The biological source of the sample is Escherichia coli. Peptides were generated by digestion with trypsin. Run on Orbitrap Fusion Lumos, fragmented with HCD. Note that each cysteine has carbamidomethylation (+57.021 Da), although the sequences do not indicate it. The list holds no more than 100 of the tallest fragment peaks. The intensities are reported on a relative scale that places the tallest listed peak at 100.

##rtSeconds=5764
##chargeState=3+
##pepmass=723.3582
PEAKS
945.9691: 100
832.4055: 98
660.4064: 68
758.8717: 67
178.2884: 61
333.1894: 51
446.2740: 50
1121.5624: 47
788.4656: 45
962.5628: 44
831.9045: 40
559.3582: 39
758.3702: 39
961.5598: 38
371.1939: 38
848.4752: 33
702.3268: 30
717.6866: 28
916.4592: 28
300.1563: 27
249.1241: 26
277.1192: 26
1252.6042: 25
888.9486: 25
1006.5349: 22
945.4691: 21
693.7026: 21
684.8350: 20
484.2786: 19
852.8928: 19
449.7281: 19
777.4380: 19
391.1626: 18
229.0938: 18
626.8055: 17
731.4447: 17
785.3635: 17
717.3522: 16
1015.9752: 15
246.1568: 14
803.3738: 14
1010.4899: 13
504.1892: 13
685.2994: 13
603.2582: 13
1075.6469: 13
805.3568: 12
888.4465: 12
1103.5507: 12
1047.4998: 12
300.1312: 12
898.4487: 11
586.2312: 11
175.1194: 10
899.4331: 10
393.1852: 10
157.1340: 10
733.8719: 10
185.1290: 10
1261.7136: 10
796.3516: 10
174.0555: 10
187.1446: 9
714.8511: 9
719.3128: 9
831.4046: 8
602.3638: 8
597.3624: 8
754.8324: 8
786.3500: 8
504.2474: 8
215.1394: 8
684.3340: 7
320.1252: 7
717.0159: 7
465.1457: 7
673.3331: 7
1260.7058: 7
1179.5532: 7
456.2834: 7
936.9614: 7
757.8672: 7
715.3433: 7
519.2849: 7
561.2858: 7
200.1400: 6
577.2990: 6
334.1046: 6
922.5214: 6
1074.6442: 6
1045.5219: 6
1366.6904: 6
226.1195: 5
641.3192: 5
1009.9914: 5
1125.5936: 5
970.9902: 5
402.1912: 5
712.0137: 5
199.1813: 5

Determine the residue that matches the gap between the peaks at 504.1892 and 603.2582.
The interval measures 99.0690 and matches valine (V), residue mass 99.0684.

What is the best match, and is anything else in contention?
NNAGM[Oxidation]VVTLMDW[Dioxidation]GATLLSAR
Estimated probability: 0.90
Close rivals: none

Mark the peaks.
y1 (175.12); b2 (229.09); y2 (246.16); b3 (300.13); y3 (333.19); y4 (446.27); int(MDW[Dioxidation]) (465.15); b5 (504.19); y5 (559.36); y10++ (561.29); b6-NH3 (586.23); b6 (603.26); y11++ (626.81); y6 (660.41); b7-NH3 (685.30); b7 (702.33); precursor-H2O+++ (717.35); precursor-NH3+++ (717.69); y7 (731.44); y13++ (733.87); b8-H2O (785.36); b8-NH3 (786.35); y8 (788.47); b8 (803.37); b9-H2O (898.45); b9-NH3 (899.43); b9 (916.46); y9 (1006.53); b10 (1047.50); y10-H2O (1103.55); y10 (1121.56); y11 (1252.60)

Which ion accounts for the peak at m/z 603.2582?
m/z 603.2582 represents b6, namely the first 6 residues (NNAGMV), charge 1+.